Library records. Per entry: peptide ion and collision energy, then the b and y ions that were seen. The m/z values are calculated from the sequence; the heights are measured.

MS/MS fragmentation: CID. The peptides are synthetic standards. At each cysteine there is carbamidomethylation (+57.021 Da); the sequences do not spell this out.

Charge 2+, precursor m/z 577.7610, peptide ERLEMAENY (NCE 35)
(182.081; 22) = y1
(286.151; 7) = b2
(296.124; 58) = y2
(365.681; 2) = b6++
(399.235; 6) = b3
(425.167; 23) = y3
(430.203; 11) = b7++
(487.224; 44) = b8++
(496.204; 33) = y4
(513.240; 3) = y8++
(528.278; 31) = b4
(627.244; 22) = y5
(659.318; 54) = b5
(730.355; 66) = b6
(756.287; 3) = y6
(859.398; 100) = b7
(869.371; 10) = y7
(973.441; 58) = b8

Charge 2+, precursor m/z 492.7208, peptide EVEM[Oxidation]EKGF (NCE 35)
(166.086; 74) = y1
(223.108; 52) = y2
(229.118; 19) = b2
(314.144; 10) = y5++
(351.203; 68) = y3
(378.665; 81) = y6++
(410.181; 48) = b7++
(428.199; 19) = y7++
(480.245; 100) = y4
(627.281; 52) = y5
(634.239; 3) = b5
(756.323; 81) = y6
(762.334; 13) = b6
(819.355; 26) = b7

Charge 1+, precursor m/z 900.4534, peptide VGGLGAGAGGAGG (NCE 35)
(318.141; 3) = y5
(384.224; 1) = b5
(389.178; 3) = y6
(446.199; 24) = y7
(455.261; 3) = b6
(512.283; 6) = b7
(517.237; 15) = y8
(574.258; 45) = y9
(583.320; 20) = b8
(640.341; 9) = b9
(687.342; 13) = y10
(697.363; 15) = b10
(744.363; 32) = y11
(768.400; 100) = b11
(801.385; 7) = y12
(825.421; 31) = b12

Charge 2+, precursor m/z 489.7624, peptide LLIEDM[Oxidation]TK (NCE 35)
(147.113; 1) = y1
(227.175; 40) = b2
(340.259; 7) = b3
(376.678; 18) = y6++
(395.196; 2) = y3
(433.220; 4) = y7++
(469.302; 8) = b4
(510.223; 7) = y4
(584.329; 2) = b5
(639.265; 29) = y5
(752.349; 100) = y6
(832.412; 3) = b7
(865.434; 3) = y7

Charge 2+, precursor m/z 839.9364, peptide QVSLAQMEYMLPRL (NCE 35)
(288.203; 4) = y2
(385.256; 92) = y3
(461.247; 8) = y7++
(498.340; 100) = y4
(499.287; 54) = b5
(627.346; 27) = b6
(629.380; 35) = y5
(682.857; 12) = y11++
(726.373; 23) = y12++
(758.387; 8) = b7
(774.389; 27) = b13++
(775.907; 12) = y13++
(792.444; 35) = y6
(887.429; 12) = b8
(921.486; 19) = y7
(1050.492; 19) = b9
(1052.527; 42) = y8
(1180.585; 42) = y9
(1181.533; 73) = b10
(1251.622; 23) = y10
(1294.617; 54) = b11
(1451.739; 15) = y12

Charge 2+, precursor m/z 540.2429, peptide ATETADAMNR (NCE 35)
(173.092; 6) = b2
(175.119; 9) = y1
(289.162; 18) = y2
(302.135; 6) = b3
(303.637; 2) = y5++
(389.679; 2) = y7++
(403.182; 19) = b4
(420.202; 34) = y3
(454.201; 40) = y8++
(474.219; 32) = b5
(491.239; 44) = y4
(504.724; 16) = y9++
(589.246; 14) = b6
(606.266; 100) = y5
(660.284; 12) = b7
(677.304; 46) = y6
(778.351; 58) = y7
(791.324; 12) = b8
(905.367; 7) = b9
(907.394; 32) = y8

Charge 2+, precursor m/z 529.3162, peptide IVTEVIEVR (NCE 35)
(175.119; 2) = y1
(213.160; 22) = b2
(274.187; 8) = y2
(314.207; 5) = b3
(403.230; 15) = y3
(423.240; 18) = y7++
(443.250; 8) = b4
(516.314; 28) = y4
(542.318; 10) = b5
(615.382; 14) = y5
(655.403; 10) = b6
(744.425; 10) = y6
(784.445; 6) = b7
(845.473; 100) = y7
(883.513; 4) = b8
(944.541; 2) = y8

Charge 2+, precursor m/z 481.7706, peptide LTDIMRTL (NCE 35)
(215.139; 30) = b2
(233.150; 7) = y2
(317.191; 4) = y5++
(330.166; 15) = b3
(374.705; 2) = y6++
(389.251; 17) = y3
(416.223; 17) = b7++
(425.229; 17) = y7++
(443.250; 22) = b4
(520.291; 61) = y4
(574.291; 7) = b5
(633.375; 22) = y5
(730.392; 13) = b6
(748.402; 100) = y6
(831.439; 9) = b7
(849.450; 13) = y7